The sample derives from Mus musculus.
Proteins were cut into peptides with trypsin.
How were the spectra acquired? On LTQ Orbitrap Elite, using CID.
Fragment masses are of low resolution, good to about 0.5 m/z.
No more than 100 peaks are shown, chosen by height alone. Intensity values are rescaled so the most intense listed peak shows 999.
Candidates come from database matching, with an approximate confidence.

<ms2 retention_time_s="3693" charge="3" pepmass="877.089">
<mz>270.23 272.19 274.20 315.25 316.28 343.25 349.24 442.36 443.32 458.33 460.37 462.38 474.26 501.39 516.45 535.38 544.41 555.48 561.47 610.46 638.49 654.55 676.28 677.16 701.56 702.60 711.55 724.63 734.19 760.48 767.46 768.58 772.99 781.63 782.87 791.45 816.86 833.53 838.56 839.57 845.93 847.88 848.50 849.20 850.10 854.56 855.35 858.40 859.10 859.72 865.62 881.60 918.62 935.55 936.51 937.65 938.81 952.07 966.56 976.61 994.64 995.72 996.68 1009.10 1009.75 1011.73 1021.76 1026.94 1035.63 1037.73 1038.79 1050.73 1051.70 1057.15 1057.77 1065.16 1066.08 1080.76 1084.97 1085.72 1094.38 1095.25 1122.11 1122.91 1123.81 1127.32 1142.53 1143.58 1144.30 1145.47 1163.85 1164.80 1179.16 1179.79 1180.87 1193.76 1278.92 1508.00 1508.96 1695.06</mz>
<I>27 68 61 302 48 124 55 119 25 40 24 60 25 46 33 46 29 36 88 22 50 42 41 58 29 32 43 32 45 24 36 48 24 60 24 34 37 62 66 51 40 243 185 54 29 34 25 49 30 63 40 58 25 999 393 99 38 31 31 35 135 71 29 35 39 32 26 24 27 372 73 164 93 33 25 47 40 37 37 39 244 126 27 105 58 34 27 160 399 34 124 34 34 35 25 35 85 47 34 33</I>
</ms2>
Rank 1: [Carbamidomethyl]-TDLNHENLKGGDDLDPNYVLSSR (prob. 0.70)
Neutral mass: 2628.245 Da
Peak identities:
274.20  b_2
349.24  y_3
462.38  y_4
501.39  b_4
561.47  y_5
638.49  b_5
724.63  y_6
734.19  b_13++
767.46  b_6
838.56  y_7
847.88  b_15++
881.60  b_7
935.55  y_8
936.51  y_8 13C
976.61  b_8-H2O
994.64  b_8
995.72  b_8 13C
1050.73  y_9
1051.70  y_9 13C
1065.16  y_19++
1163.85  y_10
1164.80  y_10 13C
1179.79  b_10
1180.87  b_10 13C
1278.92  y_11
1508.00  y_14
1508.96  y_14 13C
1695.06  b_15